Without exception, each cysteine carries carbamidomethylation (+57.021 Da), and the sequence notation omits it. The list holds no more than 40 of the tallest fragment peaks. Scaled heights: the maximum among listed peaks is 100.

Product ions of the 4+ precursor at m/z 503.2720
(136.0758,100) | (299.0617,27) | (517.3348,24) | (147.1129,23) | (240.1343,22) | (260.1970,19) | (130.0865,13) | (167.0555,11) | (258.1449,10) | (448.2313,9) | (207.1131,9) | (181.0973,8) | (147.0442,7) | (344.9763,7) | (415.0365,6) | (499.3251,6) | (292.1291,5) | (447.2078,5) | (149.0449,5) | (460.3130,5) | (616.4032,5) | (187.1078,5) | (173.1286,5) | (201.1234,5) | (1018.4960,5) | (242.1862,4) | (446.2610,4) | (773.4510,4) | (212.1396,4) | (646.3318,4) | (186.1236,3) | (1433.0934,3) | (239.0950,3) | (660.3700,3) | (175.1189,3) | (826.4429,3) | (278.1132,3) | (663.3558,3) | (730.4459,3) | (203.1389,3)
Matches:
  YQRPTKEDVYNVGTVLK - 99%
Elemental formula: C90H144N24O28
Calculated monoisotopic mass: 2009.0582 Da
Precursor mass error: +0.3 ppm
Intensity explained: 68%
Protein's organism: Equus caballus
Residues whose order the peaks leave open: Y1-Q2, P4-T5, K6-D8, V9-Y10, T14-V15
Fragment annotation: 130.0865 = y1-NH3, 136.0758 = Y immonium, 147.1129 = y1, 173.1286 = internal TV-CO, 201.1234 = internal TV, 240.1343 = internal KE-H2O, 242.1862 = y2-H2O, 258.1449 = internal KE, 260.1970 = y2, 278.1132 = internal YN, 292.1291 = b2, 448.2313 = b3, 460.3130 = y4, 499.3251 = y5-H2O, 517.3348 = y5, 616.4032 = y6, 646.3318 = b5, 730.4459 = y7, 1018.4960 = b8

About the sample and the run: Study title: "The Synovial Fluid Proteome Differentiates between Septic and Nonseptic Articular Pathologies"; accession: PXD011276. Organism: Equus caballus. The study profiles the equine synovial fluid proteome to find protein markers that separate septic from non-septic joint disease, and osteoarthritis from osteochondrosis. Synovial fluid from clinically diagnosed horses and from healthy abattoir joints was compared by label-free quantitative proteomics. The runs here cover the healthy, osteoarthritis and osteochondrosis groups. Sample conditions: material: synovial fluid; health: healthy; collection: post mortem, abattoir; extract: ProteoMiner low-abundance protein enrichment, on-bead tryptic digest. The peptides come from proteins digested with trypsin. Measurements were performed with Q Exactive as the instrument.